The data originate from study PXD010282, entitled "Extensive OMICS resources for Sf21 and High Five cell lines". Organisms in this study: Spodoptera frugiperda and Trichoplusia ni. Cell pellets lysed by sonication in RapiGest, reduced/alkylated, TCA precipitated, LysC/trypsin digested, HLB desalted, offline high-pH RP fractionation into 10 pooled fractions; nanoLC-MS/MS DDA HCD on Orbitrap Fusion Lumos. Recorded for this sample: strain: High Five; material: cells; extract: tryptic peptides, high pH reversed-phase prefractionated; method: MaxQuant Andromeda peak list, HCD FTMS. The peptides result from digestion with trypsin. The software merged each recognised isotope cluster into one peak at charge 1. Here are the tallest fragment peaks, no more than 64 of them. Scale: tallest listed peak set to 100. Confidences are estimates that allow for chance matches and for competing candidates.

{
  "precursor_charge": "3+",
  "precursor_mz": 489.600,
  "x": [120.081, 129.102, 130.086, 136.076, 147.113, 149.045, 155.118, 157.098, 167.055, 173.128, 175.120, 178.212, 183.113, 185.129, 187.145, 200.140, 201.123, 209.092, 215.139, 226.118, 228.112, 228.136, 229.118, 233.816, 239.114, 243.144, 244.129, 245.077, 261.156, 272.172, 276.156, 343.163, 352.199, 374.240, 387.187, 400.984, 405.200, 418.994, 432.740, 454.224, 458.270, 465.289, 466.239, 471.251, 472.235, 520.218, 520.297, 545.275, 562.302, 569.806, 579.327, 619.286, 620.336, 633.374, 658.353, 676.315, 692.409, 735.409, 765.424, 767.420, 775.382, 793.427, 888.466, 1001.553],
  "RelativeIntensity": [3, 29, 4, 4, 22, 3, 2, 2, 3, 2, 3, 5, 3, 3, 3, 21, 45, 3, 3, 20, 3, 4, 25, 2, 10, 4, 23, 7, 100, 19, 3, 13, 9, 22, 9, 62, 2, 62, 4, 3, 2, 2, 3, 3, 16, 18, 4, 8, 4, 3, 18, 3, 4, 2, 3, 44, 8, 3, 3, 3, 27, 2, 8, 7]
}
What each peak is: 129.102 (y1-H2O), 130.086 (y1-NH3), 147.113 (y1), 200.140 (a2), 228.136 (b2), 276.156 (y2), 352.199 (int(ITH)), 387.187 (y3-H2O), 405.200 (y3), 465.289 (b9-H2O^2), 466.239 (b4), 520.218 (y4), 562.302 (b5-NH3), 569.806 (y10^2), 579.327 (b5), 619.286 (y5), 620.336 (y11^2), 676.315 (y6), 692.409 (b6), 775.382 (y7), 888.466 (y8), 1001.553 (y9)
Sequence: NITHLIVGVDEEK
Certainty: very strong
Close rivals: none in contention
Mods: none; Monoisotopic mass: 1465.7777 Da; Matched intensity: 33%; Bonds covered: 11 of 12; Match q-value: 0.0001; Source protein: Breast cancer type 1 susceptibility protein-like isoform X1 (LOC113497643, A0A7E5VXI2); Residues: 1021-1033; Organism: Trichoplusia ni; Order not fixed by the main ion series: N1-I2